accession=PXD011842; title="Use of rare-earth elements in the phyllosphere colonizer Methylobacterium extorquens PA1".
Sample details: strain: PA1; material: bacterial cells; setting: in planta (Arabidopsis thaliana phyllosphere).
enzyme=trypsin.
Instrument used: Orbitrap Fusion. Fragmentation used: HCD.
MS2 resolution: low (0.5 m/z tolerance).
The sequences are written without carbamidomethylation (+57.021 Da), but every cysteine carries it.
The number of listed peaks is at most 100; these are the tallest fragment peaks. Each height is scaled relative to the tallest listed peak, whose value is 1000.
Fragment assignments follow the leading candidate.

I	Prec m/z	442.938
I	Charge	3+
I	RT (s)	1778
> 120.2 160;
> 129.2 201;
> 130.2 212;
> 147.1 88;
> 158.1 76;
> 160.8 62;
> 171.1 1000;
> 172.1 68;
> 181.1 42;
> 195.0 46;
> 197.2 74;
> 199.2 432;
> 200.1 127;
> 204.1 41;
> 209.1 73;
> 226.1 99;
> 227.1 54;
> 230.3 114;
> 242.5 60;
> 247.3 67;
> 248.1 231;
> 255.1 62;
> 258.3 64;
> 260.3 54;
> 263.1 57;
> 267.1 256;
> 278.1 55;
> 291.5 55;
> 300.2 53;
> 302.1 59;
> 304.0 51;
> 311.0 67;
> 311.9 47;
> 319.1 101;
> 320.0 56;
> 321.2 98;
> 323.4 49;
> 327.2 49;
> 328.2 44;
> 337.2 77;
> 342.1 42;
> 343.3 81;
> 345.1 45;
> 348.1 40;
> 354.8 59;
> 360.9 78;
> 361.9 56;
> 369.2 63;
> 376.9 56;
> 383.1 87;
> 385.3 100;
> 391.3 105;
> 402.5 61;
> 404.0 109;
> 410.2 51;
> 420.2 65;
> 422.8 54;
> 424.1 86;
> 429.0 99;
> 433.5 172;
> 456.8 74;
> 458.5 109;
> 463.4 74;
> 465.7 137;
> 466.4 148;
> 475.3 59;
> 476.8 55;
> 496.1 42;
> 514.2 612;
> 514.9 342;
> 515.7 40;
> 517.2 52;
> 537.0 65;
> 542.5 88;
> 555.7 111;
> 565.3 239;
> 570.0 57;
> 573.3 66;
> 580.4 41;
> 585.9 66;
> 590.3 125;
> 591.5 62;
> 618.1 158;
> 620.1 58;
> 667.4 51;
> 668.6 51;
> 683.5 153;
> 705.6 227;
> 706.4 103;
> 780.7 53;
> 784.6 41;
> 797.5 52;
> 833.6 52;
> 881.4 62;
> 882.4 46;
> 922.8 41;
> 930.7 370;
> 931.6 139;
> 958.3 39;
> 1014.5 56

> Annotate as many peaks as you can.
{"129.2": "y(1)-H2O+", "130.2": "y(1)-NH3+", "147.1": "y(1)+", "171.1": "a(2)+", "199.2": "b(2)+", "248.1": "y(2)+", "300.2": "b(3)+", "343.3": "y(3)-H2O+ or y(10)+++", "465.7": "y(9)++", "514.2": "y(10)++", "565.3": "y(11)++", "705.6": "y(7)+", "706.4": "y(7)+ isotope", "833.6": "y(8)+", "930.7": "y(9)+", "931.6": "y(9)+ isotope"}

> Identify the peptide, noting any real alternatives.
1. VVTPPKSGSLITK (high)

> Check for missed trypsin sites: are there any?
Missed cleavage count: 1; located after K6.

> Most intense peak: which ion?
Identity of m/z 171.1: a(2)+ - the first 2 residues (VV), charge 1+, minus CO.